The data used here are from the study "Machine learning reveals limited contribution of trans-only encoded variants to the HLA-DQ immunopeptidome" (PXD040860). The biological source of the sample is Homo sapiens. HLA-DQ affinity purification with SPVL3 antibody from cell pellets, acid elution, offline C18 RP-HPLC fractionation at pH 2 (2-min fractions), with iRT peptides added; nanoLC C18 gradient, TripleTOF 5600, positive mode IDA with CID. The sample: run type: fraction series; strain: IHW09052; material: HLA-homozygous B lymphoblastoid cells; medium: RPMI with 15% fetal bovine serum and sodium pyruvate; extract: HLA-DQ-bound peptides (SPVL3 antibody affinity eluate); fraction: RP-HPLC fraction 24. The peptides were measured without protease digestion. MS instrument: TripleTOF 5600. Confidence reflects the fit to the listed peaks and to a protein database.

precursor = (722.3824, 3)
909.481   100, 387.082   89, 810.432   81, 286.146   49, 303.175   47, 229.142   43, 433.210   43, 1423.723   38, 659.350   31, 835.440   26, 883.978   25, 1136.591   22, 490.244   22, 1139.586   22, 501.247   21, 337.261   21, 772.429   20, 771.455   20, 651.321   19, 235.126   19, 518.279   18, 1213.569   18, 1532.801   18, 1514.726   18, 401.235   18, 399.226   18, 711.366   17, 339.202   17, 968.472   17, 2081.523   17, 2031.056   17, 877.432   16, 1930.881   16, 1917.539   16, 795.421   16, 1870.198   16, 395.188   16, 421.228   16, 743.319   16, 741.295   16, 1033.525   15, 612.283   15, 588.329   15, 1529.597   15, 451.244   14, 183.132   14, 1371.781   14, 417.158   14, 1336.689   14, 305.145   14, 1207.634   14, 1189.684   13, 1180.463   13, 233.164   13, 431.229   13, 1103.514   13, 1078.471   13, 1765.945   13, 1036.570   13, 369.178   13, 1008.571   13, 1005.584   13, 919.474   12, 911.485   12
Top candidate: LDGLFPVSEAQVHLALGDQR, 0.99
Mods: none
Monoisotopic mass: 2164.1277 Da
Precursor error: -1.1 ppm
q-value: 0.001
From protein: Intercellular adhesion molecule 1 (ICAM1, P05362)
Protein's organism: Homo sapiens
Ions assigned: [(286.146, "y2-NH3"), (303.175, "y2"), (399.226, "b4"), (431.229, "int FPVS"), (433.210, "int DGLF"), (659.350, "y6"), (772.429, "y7"), (810.432, "y15++"), (883.978, "y16++"), (909.481, "y8"), (1008.571, "y9"), (1139.586, "b11-H2O"), (1207.634, "y11"), (1336.689, "y12"), (1423.723, "y13")]